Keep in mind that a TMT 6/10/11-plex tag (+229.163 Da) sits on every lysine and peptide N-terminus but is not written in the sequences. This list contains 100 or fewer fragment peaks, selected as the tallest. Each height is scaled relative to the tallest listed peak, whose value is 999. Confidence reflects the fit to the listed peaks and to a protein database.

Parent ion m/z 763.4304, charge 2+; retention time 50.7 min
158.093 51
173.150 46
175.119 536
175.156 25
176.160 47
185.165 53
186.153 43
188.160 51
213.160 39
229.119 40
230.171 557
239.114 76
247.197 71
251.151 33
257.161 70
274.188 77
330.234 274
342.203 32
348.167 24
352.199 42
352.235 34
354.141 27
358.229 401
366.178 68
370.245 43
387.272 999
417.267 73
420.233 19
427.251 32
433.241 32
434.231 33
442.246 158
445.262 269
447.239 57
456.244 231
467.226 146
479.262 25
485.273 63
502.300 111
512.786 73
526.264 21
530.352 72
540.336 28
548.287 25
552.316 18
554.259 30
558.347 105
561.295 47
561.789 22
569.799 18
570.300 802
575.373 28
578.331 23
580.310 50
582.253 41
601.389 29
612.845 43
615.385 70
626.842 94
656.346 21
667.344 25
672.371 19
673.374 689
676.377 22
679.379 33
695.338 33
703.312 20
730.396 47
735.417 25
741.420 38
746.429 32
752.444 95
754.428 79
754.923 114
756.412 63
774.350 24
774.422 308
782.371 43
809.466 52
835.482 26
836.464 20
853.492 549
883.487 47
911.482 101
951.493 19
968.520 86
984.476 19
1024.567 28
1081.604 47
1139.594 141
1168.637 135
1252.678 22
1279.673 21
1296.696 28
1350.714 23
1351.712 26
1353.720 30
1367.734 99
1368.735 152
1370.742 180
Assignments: y1 (175.119) | y2 (274.188) | y3 (387.272) | y4 (502.300) | y5 (615.385) | y6 (752.444) | y7 (853.492) | y7++ (427.251) | y8 (968.520) | y9 (1081.604) | y10 (1168.637) | b1 (358.229) | b2 (445.262) | b3 (558.347) | b4 (673.374) | b5 (774.422) | b6 (911.482) | b6++ (456.244) | b7 (1024.567) | b7++ (512.786) | b8 (1139.594) | b8++ (570.300) | b9 (1252.678) | b9++ (626.842) | b10++ (676.377) | y1-NH3 (158.093) | y2-NH3 (257.161) | y3-NH3 (370.245) | y4-NH3 (485.273) | y6-NH3 (735.417) | y7-H2O (835.482) | y7-NH3 (836.464) | y8-NH3 (951.493) | b3-H2O (540.336) | b4-NH3 (656.346) | b5-H2O (756.412) | b6-H2O++ (447.239) | b8-H2O++ (561.295) | b8-NH3++ (561.789) | a1 (330.234) | a2 (417.267) | a3 (530.352) | a5 (746.429) | a6 (883.487) | parent-H2O++ (754.428) | parent-NH3++ (754.923) | int. LV-CO (185.165) | int. LV (213.160) | int. ID (229.119) | int. TH (239.114) | int. HL (251.151) | int. LDL (342.203) | int. THL (352.199) | int. DTH (354.141) | int. HLD (366.178) | int. IDTH (467.226) | int. HLDL (479.262) | whole tag (230.171)
Rank 1: QSIDTHLDLVR
Reliability: 99%
Elemental formula: C63[13C]4H113N18[15N]O21; Error: -0.0 ppm

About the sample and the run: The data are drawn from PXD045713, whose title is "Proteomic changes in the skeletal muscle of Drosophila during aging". organism=Drosophila melanogaster. Experimental condition: run type: fraction series; strain: w1118; material: thorax (skeletal muscle), male; mixed conditions: age 1 week and 8 weeks; fraction: 12. The digesting enzyme was trypsin. For these measurements the instrument was Orbitrap Fusion and fragmentation was done by HCD.